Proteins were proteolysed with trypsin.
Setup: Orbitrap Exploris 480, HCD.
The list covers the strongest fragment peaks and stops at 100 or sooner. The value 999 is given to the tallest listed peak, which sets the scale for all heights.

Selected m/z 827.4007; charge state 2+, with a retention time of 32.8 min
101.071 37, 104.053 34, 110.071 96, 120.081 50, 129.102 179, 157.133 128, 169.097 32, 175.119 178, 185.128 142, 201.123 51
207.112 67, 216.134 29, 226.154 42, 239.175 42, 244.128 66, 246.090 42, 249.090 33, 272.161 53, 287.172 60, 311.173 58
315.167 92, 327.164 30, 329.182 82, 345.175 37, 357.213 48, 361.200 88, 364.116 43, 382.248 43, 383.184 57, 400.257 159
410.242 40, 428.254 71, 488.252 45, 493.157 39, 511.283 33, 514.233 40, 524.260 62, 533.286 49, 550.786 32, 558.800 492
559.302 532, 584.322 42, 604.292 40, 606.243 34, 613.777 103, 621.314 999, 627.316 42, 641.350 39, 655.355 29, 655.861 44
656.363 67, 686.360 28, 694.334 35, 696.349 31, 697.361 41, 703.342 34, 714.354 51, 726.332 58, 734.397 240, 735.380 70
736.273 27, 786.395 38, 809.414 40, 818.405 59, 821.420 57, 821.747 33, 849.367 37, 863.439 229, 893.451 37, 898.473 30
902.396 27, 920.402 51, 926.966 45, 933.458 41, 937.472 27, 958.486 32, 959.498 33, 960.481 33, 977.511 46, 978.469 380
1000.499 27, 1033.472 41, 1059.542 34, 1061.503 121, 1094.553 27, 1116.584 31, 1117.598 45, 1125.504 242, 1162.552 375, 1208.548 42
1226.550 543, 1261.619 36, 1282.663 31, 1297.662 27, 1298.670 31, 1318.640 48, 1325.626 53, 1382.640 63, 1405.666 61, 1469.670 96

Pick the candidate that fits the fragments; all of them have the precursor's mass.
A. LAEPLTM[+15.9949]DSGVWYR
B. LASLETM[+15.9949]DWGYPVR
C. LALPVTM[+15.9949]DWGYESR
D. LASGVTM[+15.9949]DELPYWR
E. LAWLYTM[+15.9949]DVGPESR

Option D, LASGVTM[+15.9949]DELPYWR. The b and y ions that match come to 4 for A, 5 for B, 3 for C, 18 for D and 4 for E.

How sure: 0.99
Peak labels:
y4+ 621.314
y9+ 1226.550
y7+ 978.469
y9-CH4SO+ 1162.552
y8+ 1125.504
y5+ 734.397
y6+ 863.439
y1+ 175.119
a5+ 400.257
b2+ 185.128
a2+ 157.133
y8-CH4SO+ 1061.503
y9++ 613.777
y12+ 1469.670
internal ASGV 315.167
y2+ 361.200
b4+ 329.182
b5+ 428.254
internal SGV 244.128
y11+ 1382.640
y3+ 524.260
y12-CH4SO+ 1405.666
b4-H2O+ 311.173
y12-H2O++ 726.332
b3+ 272.161
y10+ 1325.626
b9+ 920.402
internal VT 201.123
y11-CH4SO+ 1318.640
internal TM[+15.9949]D 364.116
y9-H2O+ 1208.548
y4-NH3+ 604.292
b5-H2O+ 410.242
internal TM[+15.9949]DE 493.157
internal SGVT 345.175
y10-CH4SO+ 1261.619
imm. M 104.053
internal TM[+15.9949] 249.090
b6-H2O+ 511.283
b9-H2O+ 902.396